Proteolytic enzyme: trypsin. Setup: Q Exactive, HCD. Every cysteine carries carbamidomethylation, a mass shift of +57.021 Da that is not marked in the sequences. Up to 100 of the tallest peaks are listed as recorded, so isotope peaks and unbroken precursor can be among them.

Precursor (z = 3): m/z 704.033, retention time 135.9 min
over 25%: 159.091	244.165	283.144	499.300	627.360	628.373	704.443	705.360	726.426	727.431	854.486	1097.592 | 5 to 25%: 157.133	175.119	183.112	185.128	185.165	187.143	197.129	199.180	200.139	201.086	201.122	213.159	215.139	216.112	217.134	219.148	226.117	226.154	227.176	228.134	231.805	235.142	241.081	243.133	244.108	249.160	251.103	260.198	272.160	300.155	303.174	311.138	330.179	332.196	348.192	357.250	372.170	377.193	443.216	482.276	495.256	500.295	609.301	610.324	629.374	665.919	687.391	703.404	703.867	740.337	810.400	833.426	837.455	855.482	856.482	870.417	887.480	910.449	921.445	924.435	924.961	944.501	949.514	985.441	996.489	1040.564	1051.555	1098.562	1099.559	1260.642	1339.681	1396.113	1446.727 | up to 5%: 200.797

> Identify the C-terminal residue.
Residue: arginine (R).

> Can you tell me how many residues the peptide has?
It contains 18 residues.

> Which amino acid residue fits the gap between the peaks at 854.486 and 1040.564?
They sit 186.078 apart, and that matches tryptophan (W) (residue mass 186.079).

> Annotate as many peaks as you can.
157.133 [a2]; 159.091 [W immonium]; 175.119 [y1]; 185.128 [b2]; 332.196 [b3]; 482.276 [y4-NH3]; 499.300 [y4]; 610.324 [y5-NH3]; 627.360 [y5]; 726.426 [y6]; 727.431 [y6+i]; 833.426 [b8-NH3]; 837.455 [y7-NH3]; 854.486 [y7]; 855.482 [y7+i]; 996.489 [b9-NH3]; 1040.564 [y8]; 1097.592 [y9]; 1260.642 [y10]

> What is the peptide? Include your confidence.
LAFVGTNFYGWQVQPNLR 99%

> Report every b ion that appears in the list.
b2 and b3.

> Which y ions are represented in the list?
y1, y4, y5, y6, y7, y8, y9 and y10.